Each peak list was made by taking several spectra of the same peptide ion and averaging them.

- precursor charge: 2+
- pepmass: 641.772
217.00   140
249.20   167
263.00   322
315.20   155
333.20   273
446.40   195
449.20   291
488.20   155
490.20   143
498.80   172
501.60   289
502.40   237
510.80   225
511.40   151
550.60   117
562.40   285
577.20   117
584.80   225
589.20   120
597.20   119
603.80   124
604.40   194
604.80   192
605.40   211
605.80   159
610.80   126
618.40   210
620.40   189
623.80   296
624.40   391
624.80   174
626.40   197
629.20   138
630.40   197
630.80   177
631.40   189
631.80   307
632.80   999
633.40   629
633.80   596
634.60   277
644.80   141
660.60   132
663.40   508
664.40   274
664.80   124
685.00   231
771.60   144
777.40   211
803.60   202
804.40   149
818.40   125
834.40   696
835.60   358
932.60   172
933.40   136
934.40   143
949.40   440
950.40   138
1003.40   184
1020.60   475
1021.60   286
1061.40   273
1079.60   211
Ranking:
1. FDADGNGC(cam)IEGK | 0.99
Modifications: carbamidomethylation on C8
Elemental formula: C52H79N15O21S
Calculated monoisotopic mass: 1281.5296 Da
Intensity explained: 42%
Order taken from the database: F1-D2, G7-C8, E10-K12
Peak annotations:
- 632.80: p-H2O^2+
- 834.40: y8
- 663.40: y6
- 1020.60: y10
- 949.40: y9
- 835.60: y8 isotope
- 263.00: b2
- 449.20: b4
- 1021.60: y10 isotope
- 664.40: y6 isotope
- 333.20: y3
- 1061.40: b10-H2O
- 510.80: y10^2+
- 777.40: y7
- 446.40: y4
- 620.40: b6
- 1003.40: y10-NH3
- 315.20: y3-H2O
- 488.20: b5-H2O

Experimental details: Material from Danio rerio was analysed. The experiment used CID for fragmentation. Low-resolution MS/MS; allow 0.5 m/z on fragment masses.